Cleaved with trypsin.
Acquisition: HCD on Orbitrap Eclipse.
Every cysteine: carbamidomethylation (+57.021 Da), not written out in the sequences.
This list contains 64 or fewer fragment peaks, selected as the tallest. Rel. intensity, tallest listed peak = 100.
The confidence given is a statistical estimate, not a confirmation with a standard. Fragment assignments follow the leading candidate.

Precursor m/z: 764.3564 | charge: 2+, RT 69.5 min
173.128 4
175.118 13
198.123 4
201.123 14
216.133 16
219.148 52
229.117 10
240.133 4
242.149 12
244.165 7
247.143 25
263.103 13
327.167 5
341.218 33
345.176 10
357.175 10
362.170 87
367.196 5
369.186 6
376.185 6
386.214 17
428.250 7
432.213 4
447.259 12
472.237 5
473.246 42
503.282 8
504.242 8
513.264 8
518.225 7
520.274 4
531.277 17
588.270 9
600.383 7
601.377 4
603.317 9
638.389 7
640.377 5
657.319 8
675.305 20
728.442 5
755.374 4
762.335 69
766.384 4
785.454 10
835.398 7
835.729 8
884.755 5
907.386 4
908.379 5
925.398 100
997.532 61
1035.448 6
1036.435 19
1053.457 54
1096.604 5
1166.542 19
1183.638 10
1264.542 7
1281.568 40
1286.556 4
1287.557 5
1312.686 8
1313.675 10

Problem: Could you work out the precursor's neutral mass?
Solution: It comes to 1526.698 Da, via (m/z − 1.00728) × 2.

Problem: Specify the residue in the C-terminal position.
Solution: R (arginine).

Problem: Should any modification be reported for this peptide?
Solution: No, none to report.

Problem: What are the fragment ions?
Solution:
  925.40 y(8)
  362.17 b(3)
  762.34 y(7)
  1053.46 y(9)
  219.15 a(2)
  473.25 y(4)
  1281.57 y(11)
  247.14 b(2)
  675.31 y(6)
  1166.54 y(10)
  1036.44 y(9)-NH3
  386.21 y(3)
  201.12 DL-CO internal
  263.10 FD internal
  175.12 y(1)
  242.15 LQ internal
  229.12 DL internal
  357.18 DLQ internal
  588.27 y(5)
  603.32 b(5)
  504.24 FDLQ internal
  835.40 b(7)-H2O
  1264.54 y(11)-NH3
  518.23 y(9)-H2O(2+)
  369.19 y(3)-NH3
  376.19 FDL internal
  1035.45 y(9)-H2O
  908.38 y(8)-NH3
  907.39 y(8)-H2O

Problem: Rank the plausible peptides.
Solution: VFDLQYSSDSPNR
Match confidence: near certain, 99%
Probably mixed in: SKESVPDFPLSPPK, charge 2, m/z 764.40; its peaks: b(2) 216.13, y(2) 244.17, y(3) 341.22, b(3) 345.18, y(4) 428.25, b(5) 531.28, y(6) 638.39, y(7) 785.45, y(9) 997.53, y(10) 1096.60, y(11) 1183.64